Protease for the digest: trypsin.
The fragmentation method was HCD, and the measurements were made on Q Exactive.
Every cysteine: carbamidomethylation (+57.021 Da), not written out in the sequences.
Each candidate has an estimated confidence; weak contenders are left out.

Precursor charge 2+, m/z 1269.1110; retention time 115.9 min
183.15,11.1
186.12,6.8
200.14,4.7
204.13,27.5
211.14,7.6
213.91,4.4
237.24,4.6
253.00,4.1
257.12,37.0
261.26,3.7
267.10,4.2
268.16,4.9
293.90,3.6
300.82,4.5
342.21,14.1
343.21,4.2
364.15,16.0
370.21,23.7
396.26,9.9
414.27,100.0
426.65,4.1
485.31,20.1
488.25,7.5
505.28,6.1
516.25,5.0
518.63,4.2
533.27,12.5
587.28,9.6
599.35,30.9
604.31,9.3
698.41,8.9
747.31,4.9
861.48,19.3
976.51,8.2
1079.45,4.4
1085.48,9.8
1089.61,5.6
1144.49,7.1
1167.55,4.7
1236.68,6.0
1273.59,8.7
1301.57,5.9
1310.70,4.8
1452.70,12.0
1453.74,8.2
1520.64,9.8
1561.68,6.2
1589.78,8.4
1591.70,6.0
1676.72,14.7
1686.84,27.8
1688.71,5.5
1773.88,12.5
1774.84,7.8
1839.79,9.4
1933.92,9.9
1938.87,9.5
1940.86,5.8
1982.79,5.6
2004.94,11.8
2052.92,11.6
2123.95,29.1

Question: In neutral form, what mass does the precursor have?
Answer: Neutral mass: 2536.207 Da; formula: (m/z − 1.00728) × 2.

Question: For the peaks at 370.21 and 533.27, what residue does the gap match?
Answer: Measured gap 163.06 versus residue mass 163.06: a match to tyrosine (Y).

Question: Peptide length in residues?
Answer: A total of 23 residues.

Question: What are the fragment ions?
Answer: y2 = 204.13 | y4 = 414.27 | y5 = 485.31 | y6 = 599.35 | y7 = 698.41 | y8 = 861.48 | y9 = 976.51 | y10 = 1089.61 | y11 = 1236.68 | y14 = 1589.78 | y15 = 1686.84 | y16 = 1773.88 | y17 = 1933.92 | y18 = 2004.94 | b3 = 257.12 | b4 = 370.21 | b5 = 533.27 | b6 = 604.31 | b10 = 1085.48 | b12 = 1301.57 | b14 = 1561.68 | b15 = 1676.72 | b16 = 1839.79 | b17 = 1938.87 | b18 = 2052.92 | b19 = 2123.95 | b21^2 = 1167.55 | y2-H2O = 186.12 | y4-H2O = 396.26 | b5-NH3 = 516.25 | b6-NH3 = 587.28 | b7-NH3 = 747.31 | a4 = 342.21 | a5 = 505.28 | PI-CO internal = 183.15 | PI internal = 211.14 | PIG internal = 268.16

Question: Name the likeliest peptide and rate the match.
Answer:
#1 AANLYACSPHSEFLDYVNAPIGK (99%)

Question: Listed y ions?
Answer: y2, y4, y5, y6, y7, y8, y9, y10, y11, y14, y15, y16, y17 and y18.

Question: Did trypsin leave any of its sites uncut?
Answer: None.